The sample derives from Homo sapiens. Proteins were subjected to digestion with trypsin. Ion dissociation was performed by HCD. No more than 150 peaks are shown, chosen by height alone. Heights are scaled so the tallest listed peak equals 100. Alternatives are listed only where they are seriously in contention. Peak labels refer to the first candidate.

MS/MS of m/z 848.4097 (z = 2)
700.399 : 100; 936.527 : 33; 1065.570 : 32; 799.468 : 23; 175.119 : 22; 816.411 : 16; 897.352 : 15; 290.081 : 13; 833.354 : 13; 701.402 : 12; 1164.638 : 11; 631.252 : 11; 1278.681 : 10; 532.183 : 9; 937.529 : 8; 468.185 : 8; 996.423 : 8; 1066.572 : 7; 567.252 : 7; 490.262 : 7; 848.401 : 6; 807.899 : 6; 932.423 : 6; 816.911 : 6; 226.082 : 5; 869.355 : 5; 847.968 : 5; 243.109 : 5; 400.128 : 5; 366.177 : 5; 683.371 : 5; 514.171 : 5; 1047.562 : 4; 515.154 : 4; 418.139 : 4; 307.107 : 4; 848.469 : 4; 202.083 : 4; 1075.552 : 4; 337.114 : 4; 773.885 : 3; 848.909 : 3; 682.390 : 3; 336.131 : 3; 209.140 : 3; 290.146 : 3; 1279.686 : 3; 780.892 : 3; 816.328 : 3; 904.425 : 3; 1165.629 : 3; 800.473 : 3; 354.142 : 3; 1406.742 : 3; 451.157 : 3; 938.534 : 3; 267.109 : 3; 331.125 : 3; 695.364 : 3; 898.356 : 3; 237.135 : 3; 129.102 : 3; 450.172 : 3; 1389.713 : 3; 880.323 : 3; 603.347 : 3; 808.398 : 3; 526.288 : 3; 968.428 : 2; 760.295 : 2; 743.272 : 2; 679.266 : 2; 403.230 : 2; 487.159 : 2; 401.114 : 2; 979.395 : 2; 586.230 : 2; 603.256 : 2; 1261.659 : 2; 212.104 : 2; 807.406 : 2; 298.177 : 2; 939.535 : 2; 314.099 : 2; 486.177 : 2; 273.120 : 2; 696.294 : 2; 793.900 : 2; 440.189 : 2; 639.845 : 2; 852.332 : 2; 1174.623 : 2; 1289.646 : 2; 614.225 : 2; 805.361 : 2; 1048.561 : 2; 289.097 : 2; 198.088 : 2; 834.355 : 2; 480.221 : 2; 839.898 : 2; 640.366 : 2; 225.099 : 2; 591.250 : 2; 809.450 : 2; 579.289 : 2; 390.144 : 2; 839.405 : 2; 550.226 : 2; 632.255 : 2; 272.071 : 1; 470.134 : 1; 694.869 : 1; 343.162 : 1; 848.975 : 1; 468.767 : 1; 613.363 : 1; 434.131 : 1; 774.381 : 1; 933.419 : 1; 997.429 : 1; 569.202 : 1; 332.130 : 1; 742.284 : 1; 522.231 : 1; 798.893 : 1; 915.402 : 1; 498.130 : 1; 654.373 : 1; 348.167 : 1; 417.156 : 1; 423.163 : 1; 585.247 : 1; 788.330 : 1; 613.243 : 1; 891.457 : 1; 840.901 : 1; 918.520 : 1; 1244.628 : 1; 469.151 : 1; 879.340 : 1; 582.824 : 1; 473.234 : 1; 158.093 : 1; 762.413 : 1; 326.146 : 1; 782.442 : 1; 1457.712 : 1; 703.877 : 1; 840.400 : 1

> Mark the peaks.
[(158.09, "y1-17"), (175.12, "y1"), (209.14, "int. HV-28"), (237.14, "int. HV"), (243.11, "int. QN"), (267.11, "int. EH"), (272.07, "b2-18"), (273.12, "y2-17"), (290.08, "b2"), (290.15, "y2"), (298.18, "int. PLS"), (343.16, "int. NVE"), (348.17, "int. VEH-18"), (366.18, "int. VEH"), (390.14, "a3"), (400.13, "b3-18"), (401.11, "b3-17"), (403.23, "y3"), (418.14, "b3"), (468.77, "y8^2+"), (473.23, "y4-17"), (480.22, "int. NVEH"), (490.26, "y4"), (514.17, "b4-18"), (515.15, "b4-17"), (526.29, "int. PLSLD"), (532.18, "b4"), (582.82, "y10^2+"), (603.26, "a5"), (603.35, "y5"), (613.24, "b5-18"), (614.23, "b5-17"), (631.25, "b5"), (632.26, "b5 iso1"), (639.85, "y11^2+"), (682.39, "y6-18"), (683.37, "y6-17"), (694.87, "y12-18^2+"), (695.36, "y12-17^2+"), (700.40, "y6"), (701.40, "y6 iso1"), (703.88, "y12^2+"), (742.28, "b6-18"), (743.27, "b6-17"), (760.30, "b6"), (782.44, "y7-17"), (799.47, "y7"), (800.47, "y7 iso1"), (839.41, "p-18^2+"), (869.36, "a7"), (879.34, "b7-18"), (880.32, "b7-17"), (897.35, "b7"), (898.36, "b7 iso1"), (918.52, "y8-18"), (936.53, "y8"), (937.53, "y8 iso1"), (938.53, "y8 iso2"), (939.54, "y8 iso3"), (968.43, "a8"), (979.40, "b8-17"), (996.42, "b8"), (997.43, "b8 iso1"), (1047.56, "y9-18"), (1048.56, "y9-18 iso1"), (1065.57, "y9"), (1066.57, "y9 iso1"), (1164.64, "y10"), (1261.66, "y11-17"), (1278.68, "y11"), (1279.69, "y11 iso1"), (1389.71, "y12-17"), (1406.74, "y12")]

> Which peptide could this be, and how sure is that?
(carb)-N(deam)MQNVEHVPLSLDR, probable / (carb)-NMQ(deam)NVEHVPLSLDR, unlikely
Too few site-determining ions to place the modification firmly.

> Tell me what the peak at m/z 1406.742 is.
m/z 1406.742 is assigned as y12, that is, the last 12 residues (QNVEHVPLSLDR), charge 1+.

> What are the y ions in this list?
y1, y2, y3, y4, y5, y6, y7, y8, y9, y10, y11 and y12.

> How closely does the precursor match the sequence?
The theoretical value, m/z 848.4096, yields a relative error of +0.1 ppm.

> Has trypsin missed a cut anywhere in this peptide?
Zero.